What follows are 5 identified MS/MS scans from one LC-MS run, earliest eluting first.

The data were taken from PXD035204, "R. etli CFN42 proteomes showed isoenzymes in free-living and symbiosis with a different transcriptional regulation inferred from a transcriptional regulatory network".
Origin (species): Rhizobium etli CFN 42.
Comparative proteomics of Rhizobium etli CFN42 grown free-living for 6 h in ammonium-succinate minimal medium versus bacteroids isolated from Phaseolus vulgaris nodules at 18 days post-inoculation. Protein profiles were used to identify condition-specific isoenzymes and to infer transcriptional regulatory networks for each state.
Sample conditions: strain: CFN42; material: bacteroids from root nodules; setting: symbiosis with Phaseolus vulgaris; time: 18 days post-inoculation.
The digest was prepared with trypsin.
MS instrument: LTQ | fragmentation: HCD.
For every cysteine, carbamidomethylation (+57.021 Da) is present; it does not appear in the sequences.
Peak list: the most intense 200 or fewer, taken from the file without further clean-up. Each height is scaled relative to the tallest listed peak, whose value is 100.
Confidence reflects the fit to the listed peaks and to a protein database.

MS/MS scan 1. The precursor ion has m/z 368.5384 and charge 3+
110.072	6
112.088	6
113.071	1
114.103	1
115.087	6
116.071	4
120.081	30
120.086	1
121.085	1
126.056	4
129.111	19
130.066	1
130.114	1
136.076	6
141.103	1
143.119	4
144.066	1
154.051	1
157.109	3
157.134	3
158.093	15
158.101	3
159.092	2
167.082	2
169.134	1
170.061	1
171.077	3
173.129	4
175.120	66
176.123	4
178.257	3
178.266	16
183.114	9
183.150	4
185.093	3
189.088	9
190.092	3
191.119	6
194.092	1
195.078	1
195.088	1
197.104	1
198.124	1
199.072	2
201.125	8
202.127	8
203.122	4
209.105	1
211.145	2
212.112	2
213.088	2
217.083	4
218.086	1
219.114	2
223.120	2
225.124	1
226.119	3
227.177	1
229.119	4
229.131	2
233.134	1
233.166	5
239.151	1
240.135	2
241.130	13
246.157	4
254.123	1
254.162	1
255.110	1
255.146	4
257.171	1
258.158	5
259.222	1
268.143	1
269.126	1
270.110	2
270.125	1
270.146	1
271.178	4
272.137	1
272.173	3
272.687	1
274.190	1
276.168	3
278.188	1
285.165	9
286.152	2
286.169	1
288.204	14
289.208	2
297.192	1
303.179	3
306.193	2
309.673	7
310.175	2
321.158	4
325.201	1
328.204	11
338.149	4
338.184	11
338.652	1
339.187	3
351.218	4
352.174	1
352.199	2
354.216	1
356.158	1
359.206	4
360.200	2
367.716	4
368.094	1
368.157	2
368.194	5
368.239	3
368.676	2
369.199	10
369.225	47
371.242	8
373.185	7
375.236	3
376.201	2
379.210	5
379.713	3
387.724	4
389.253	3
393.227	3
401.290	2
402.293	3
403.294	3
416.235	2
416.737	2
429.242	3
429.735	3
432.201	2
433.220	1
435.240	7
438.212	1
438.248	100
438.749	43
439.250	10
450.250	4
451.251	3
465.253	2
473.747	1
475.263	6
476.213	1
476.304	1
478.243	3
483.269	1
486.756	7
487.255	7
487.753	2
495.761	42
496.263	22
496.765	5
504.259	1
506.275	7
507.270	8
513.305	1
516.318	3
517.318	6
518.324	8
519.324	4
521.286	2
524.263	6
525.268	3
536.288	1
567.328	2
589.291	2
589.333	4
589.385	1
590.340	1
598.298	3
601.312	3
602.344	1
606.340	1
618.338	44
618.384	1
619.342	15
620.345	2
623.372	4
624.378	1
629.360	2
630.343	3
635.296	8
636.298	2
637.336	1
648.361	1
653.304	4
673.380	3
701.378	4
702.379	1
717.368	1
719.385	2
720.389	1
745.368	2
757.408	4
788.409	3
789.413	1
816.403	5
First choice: LDTRPQFAR (0.99)
Modifications: none | Share of listed intensity explained: 51% | From protein: Outer membrane protein, OmpA family (RHE_CH02417, Q2K7J1) | Position in protein: 441-449 | Measured neutral mass: 1102.593 Da
Matched peaks: 112.09 -> immonium R-NH3, 120.08 -> immonium F, 121.09 -> immonium F isotope, 157.11 -> y1-H2O, 158.09 -> y1-NH3, 175.12 -> y1, 176.12 -> y1 isotope, 189.09 -> internal-DT-CO, 191.12 -> internal-FA-CO, 198.12 -> internal-PQ-CO, 199.07 -> internal-DT-H2O, 201.13 -> a2, 217.08 -> internal-DT, 218.09 -> internal-DT isotope, 219.11 -> internal-FA, 226.12 -> internal-PQ, 229.12 -> b2, 229.13 -> y2-NH3, 246.16 -> y2, 254.16 -> internal-RP, 258.16 -> internal-TR, 309.67 -> y5^2+, 310.18 -> y5^2+ isotope, 373.19 -> internal-DTR, 376.20 -> y3-NH3, 379.21 -> y6-NH3^2+, 379.71 -> y6-NH3^2+ isotope, 387.72 -> y6^2+, 393.23 -> y3, 429.24 -> y7-H2O^2+, 438.25 -> y7^2+, 438.75 -> y7^2+ isotope, 439.25 -> y7^2+ 2nd isotope, 465.25 -> b8^2+, 483.27 -> internal-TRPQ, 486.76 -> y8-H2O^2+, 487.26 -> y8-H2O^2+ isotope, 487.75 -> y8-H2O^2+ 2nd isotope, 495.76 -> y8^2+, 496.26 -> y8^2+ isotope, 496.77 -> y8^2+ 2nd isotope, 504.26 -> y4-NH3, 521.29 -> y4, 601.31 -> y5-NH3, 618.34 -> y5, 619.34 -> y5 isotope, 620.35 -> y5 2nd isotope, 757.41 -> y6-NH3

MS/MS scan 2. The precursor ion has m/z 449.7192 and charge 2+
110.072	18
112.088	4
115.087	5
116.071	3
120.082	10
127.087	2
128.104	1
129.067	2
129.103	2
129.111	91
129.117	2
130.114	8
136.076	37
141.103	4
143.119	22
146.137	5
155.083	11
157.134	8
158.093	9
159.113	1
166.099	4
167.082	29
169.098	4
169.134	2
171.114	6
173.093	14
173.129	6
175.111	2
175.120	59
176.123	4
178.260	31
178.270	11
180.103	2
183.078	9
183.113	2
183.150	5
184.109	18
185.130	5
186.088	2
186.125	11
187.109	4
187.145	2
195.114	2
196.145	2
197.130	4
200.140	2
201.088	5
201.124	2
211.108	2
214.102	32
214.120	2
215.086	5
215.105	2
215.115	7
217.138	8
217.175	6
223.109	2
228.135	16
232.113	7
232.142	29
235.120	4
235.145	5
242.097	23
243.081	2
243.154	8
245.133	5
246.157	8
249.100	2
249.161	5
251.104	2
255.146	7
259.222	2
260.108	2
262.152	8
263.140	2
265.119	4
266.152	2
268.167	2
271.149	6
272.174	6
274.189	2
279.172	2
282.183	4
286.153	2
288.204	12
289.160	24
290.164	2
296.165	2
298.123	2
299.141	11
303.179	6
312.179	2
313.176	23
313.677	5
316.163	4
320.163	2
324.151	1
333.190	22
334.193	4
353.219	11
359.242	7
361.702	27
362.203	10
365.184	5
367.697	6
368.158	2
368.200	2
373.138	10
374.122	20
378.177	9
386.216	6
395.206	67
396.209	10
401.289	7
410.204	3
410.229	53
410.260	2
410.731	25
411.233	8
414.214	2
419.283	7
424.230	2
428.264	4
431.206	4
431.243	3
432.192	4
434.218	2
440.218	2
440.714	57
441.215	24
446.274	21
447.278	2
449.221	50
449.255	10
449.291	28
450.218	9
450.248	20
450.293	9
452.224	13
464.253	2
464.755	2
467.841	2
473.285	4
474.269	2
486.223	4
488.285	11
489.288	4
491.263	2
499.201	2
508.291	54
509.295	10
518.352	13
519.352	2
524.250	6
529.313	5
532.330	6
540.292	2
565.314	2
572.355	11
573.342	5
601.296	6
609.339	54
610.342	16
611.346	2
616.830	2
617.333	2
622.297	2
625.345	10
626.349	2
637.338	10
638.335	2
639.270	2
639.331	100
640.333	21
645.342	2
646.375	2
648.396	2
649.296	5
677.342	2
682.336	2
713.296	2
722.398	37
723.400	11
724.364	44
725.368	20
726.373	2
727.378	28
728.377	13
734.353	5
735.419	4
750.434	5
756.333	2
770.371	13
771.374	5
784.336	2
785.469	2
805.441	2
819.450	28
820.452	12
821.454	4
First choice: QMMLYGR (0.99)
Modifications: none | Share of listed intensity explained: 29% | From protein: Probable processing protease protein (RHE_CH00978, Q2KBJ7) | Position in protein: 361-367 | Measured neutral mass: 897.424 Da
Matched peaks: 112.09 -> immonium R-NH3, 136.08 -> immonium Y, 158.09 -> y1-NH3, 175.12 -> y1, 176.12 -> y1 isotope, 215.12 -> y2-NH3, 232.11 -> a2, 232.14 -> y2, 242.10 -> b2-H2O, 243.08 -> b2-NH3, 260.11 -> b2, 373.14 -> b3-H2O, 374.12 -> b3-NH3, 378.18 -> y3-NH3, 395.21 -> y3, 396.21 -> y3 isotope, 440.71 -> p-H2O^2+, 441.22 -> p-H2O^2+ isotope, 486.22 -> b4-H2O, 491.26 -> y4-NH3, 508.29 -> y4, 509.30 -> y4 isotope, 639.33 -> y5, 640.33 -> y5 isotope, 770.37 -> y6, 771.37 -> y6 isotope

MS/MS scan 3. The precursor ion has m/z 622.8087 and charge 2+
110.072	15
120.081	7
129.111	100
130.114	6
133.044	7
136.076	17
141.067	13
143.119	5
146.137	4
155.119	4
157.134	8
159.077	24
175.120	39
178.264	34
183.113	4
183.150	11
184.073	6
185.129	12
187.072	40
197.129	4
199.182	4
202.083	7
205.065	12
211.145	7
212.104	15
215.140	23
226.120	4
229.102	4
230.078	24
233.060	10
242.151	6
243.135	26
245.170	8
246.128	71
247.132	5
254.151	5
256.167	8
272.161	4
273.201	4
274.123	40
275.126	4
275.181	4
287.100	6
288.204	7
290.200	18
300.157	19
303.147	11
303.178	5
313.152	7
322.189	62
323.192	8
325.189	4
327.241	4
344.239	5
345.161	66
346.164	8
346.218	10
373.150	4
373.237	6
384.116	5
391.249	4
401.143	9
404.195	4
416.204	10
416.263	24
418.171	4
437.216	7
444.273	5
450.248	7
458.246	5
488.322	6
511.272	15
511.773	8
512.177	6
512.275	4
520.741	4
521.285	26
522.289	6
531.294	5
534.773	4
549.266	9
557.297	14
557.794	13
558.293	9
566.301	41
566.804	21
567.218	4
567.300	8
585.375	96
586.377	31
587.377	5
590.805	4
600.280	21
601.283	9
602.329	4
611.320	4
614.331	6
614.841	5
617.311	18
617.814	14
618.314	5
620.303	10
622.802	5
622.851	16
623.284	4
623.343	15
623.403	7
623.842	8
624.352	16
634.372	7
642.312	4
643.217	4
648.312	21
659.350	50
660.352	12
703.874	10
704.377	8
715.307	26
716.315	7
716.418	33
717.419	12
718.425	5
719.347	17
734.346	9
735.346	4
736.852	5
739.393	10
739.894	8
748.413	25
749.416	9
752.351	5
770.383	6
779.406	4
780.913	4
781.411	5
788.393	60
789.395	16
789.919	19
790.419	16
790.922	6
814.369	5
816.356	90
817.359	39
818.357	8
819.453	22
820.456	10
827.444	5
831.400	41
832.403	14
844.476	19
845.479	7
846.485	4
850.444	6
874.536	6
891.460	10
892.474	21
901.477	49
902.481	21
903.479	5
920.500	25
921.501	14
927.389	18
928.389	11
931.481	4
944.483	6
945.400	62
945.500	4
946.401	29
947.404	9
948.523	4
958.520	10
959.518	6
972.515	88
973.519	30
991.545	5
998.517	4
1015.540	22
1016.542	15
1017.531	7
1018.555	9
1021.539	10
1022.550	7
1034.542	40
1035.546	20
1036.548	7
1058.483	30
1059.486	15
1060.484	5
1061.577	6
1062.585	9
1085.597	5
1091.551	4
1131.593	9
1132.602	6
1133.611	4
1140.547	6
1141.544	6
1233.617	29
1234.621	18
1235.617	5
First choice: NN[+0.9840]GNQMPSLLR (0.85) / N[+0.9840]NGNQMPSLLR (0.05)
Modifications: deamidation on N2 | Share of listed intensity explained: 13% | From protein: Probable molecular chaperone small heat shock protein, hsp20 family (RHE_CH01245, Q2KAT6) | Position in protein: 12-22 | Measured neutral mass: 1243.603 Da
Matched peaks under the best match: 175.12 -> y1, 202.08 -> a2, 230.08 -> b2, 287.10 -> b3, 288.20 -> y2, 373.15 -> a4, 384.12 -> b4-NH3, 401.14 -> b4, 488.32 -> y4, 512.18 -> b5-NH3, 585.38 -> y5, 586.38 -> y5 isotope, 587.38 -> y5 2nd isotope, 643.22 -> b6-NH3, 716.42 -> y6, 717.42 -> y6 isotope, 718.43 -> y6 2nd isotope, 827.44 -> y7-NH3, 844.48 -> y7, 845.48 -> y7 isotope, 846.49 -> y7 2nd isotope, 958.52 -> y8, 959.52 -> y8 isotope, 998.52 -> y9-NH3, 1015.54 -> y9, 1016.54 -> y9 isotope

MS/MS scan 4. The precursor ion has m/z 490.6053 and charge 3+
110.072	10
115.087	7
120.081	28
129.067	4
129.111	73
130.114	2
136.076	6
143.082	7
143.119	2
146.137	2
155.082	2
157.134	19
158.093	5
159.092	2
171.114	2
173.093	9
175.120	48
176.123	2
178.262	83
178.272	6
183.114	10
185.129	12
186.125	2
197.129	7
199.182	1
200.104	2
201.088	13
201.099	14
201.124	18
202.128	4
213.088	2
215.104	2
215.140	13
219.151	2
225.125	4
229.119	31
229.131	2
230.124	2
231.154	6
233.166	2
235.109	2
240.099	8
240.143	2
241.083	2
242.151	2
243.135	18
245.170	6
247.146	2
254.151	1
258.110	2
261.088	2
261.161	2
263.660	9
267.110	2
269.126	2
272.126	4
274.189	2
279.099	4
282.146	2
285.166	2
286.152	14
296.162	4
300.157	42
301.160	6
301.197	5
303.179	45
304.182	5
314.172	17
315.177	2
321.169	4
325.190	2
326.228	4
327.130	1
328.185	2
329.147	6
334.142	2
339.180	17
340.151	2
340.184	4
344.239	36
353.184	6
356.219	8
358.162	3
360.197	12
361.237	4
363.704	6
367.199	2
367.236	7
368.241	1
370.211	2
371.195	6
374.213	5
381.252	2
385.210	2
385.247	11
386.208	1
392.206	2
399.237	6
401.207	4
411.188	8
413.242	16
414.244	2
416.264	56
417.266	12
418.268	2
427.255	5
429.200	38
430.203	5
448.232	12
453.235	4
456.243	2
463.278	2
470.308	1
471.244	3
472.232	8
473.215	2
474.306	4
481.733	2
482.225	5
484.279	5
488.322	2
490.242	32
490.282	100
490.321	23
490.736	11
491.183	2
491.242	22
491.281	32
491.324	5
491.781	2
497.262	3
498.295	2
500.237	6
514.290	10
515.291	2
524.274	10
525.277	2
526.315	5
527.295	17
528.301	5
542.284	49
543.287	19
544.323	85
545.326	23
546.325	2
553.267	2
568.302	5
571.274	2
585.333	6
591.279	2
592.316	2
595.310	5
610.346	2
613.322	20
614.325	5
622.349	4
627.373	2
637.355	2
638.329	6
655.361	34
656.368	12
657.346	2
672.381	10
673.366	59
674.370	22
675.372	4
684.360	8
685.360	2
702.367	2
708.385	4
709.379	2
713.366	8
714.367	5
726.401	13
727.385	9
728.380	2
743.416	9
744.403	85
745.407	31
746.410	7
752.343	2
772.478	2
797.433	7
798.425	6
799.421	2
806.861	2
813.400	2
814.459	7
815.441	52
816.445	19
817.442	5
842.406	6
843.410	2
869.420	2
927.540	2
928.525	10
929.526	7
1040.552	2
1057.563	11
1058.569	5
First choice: LDAIEIAAQ[+0.9840]QLQR (0.95)
Modifications: deamidation on Q9 | Share of listed intensity explained: 53% | From protein: Sugar ABC transporter, substrate-binding protein (RHE_PB00139, Q2K264) | Position in protein: 46-58 | Measured neutral mass: 1468.794 Da
Matched peaks: 115.09 -> internal-AA-CO, 143.08 -> internal-AA, 157.13 -> internal-AI-CO, 158.09 -> y1-NH3, 173.09 -> internal-AQ[+0.9840]-CO, 175.12 -> y1, 176.12 -> y1 isotope, 185.13 -> internal-AI, 201.09 -> internal-AQ[+0.9840], 201.12 -> a2, 202.13 -> a2 isotope, 215.14 -> internal-IE-CO, 225.13 -> internal-IE-H2O, 229.12 -> b2, 230.12 -> b2 isotope, 242.15 -> internal-QL, 243.14 -> internal-IE, 258.11 -> internal-Q[+0.9840]Q, 272.13 -> internal-AAQ[+0.9840], 282.15 -> b3-H2O, 285.17 -> y2-H2O, 286.15 -> y2-NH3, 296.16 -> internal-AIE-H2O, 300.16 -> b3, 301.16 -> b3 isotope, 303.18 -> y2, 304.18 -> y2 isotope, 314.17 -> internal-AIE, 315.18 -> internal-AIE isotope, 329.15 -> internal-AQ[+0.9840]Q, 356.22 -> internal-IEI, 370.21 -> internal-QLQ, 371.20 -> internal-Q[+0.9840]QL, 385.21 -> internal-EIAA, 385.25 -> a4, 399.24 -> y3-NH3, 413.24 -> b4, 414.24 -> b4 isotope, 416.26 -> y3, 417.27 -> y3 isotope, 418.27 -> y3 2nd isotope, 427.26 -> internal-AIEI, 429.20 -> internal-DAIE, 430.20 -> internal-DAIE isotope, 514.29 -> a5, 515.29 -> a5 isotope, 524.27 -> b5-H2O, 525.28 -> b5-H2O isotope, 526.32 -> y4-H2O, 527.30 -> y4-NH3, 528.30 -> y4-NH3 isotope, 542.28 -> b5, 543.29 -> b5 isotope, 544.32 -> y4, 545.33 -> y4 isotope, 546.33 -> y4 2nd isotope, 637.36 -> b6-H2O, 673.37 -> y5, 674.37 -> y5 isotope, 675.37 -> y5 2nd isotope, 726.40 -> b7, 744.40 -> y6, 745.41 -> y6 isotope, 746.41 -> y6 2nd isotope, 815.44 -> y7, 816.45 -> y7 isotope, 817.44 -> y7 2nd isotope, 928.53 -> y8, 929.53 -> y8 isotope, 1040.55 -> y9-NH3, 1057.56 -> y9, 1058.57 -> y9 isotope

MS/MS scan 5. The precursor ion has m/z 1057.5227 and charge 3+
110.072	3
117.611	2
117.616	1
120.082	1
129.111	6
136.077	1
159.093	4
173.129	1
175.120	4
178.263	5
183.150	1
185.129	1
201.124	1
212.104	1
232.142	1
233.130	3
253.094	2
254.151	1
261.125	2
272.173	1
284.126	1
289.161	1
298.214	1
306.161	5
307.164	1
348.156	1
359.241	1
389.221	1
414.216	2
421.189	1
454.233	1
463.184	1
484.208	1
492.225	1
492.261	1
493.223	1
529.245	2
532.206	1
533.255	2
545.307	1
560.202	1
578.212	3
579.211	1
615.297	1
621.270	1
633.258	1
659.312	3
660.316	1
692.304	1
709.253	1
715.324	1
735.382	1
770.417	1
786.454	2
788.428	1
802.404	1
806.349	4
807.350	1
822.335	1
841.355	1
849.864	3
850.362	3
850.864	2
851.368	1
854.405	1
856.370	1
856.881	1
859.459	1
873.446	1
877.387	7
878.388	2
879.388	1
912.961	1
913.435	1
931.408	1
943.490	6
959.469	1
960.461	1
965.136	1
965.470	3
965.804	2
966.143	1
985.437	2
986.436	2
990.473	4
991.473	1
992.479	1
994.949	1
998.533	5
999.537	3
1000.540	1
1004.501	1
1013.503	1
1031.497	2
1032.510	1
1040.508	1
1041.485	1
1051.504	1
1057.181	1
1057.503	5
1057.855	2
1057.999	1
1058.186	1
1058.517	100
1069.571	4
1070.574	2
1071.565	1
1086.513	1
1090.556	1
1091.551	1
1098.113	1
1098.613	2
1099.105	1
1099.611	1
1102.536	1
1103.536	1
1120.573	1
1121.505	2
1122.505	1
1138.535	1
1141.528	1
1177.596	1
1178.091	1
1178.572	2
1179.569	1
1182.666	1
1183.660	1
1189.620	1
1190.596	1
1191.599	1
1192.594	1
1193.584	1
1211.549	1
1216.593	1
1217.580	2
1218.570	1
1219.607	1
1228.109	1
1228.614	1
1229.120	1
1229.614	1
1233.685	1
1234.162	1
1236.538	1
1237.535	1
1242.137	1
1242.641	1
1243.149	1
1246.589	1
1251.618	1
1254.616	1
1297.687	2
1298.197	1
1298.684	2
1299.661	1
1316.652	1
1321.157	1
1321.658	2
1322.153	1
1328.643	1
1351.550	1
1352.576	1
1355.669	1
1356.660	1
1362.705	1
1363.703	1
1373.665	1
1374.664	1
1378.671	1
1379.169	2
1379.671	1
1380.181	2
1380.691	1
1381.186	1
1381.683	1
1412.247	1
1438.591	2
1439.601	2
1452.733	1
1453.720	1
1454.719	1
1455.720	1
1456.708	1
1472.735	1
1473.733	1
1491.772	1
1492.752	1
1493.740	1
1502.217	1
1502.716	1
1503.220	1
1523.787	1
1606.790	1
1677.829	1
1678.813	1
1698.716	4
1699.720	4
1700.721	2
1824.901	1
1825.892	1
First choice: LYHDWTDTLTVFAN[+0.9840]GHDIAPDIQADLAR as its M+1 isotope (0.90)
Modifications: deamidation on N14 | Share of listed intensity explained: 21% | From protein: Thioredoxin reductase (RHE_PC00052, Q2K199) | Position in protein: 158-185 | Measured neutral mass: 3169.546 Da (M+1 peak)
Matched peaks: 110.07 -> immonium H, 120.08 -> immonium F, 136.08 -> immonium Y, 159.09 -> immonium W, 175.12 -> y1, 284.13 -> internal-APD, 359.24 -> y3, 414.22 -> b3, 454.23 -> internal-PDIQ, 529.25 -> b4, 545.31 -> y5, 715.32 -> b5, 786.45 -> y7, 912.96 -> y17^2+, 931.41 -> b7, 965.14 -> y26^3+, 965.47 -> y26^3+ isotope, 965.80 -> y26^3+ 2nd isotope, 966.14 -> y26^3+ 3rd isotope, 985.44 -> b17-H2O^2+, 998.53 -> y9, 999.54 -> y9 isotope, 1000.54 -> y9 2nd isotope, 1004.50 -> y19-NH3^2+, 1051.50 -> p-NH3^3+, 1057.18 -> p^3+, 1069.57 -> y10, 1070.57 -> y10 isotope, 1086.51 -> b19^2+, 1177.60 -> y22^2+, 1178.09 -> y22^2+ isotope, 1182.67 -> y11, 1183.66 -> y11 isotope, 1219.61 -> y23-NH3^2+, 1228.11 -> y23^2+, 1228.61 -> y23^2+ isotope, 1229.12 -> y23^2+ 2nd isotope, 1229.61 -> y23^2+ 3rd isotope, 1246.59 -> b10, 1297.69 -> y12, 1298.68 -> y12 isotope, 1321.16 -> y24^2+, 1321.66 -> y24^2+ isotope, 1322.15 -> y24^2+ 2nd isotope, 1378.67 -> y25^2+, 1379.17 -> y25^2+ isotope, 1379.67 -> y25^2+ 2nd isotope, 1380.18 -> y25^2+ 3rd isotope, 1491.77 -> y14, 1606.79 -> y15, 1677.83 -> y16, 1824.90 -> y17, 1825.89 -> y17 isotope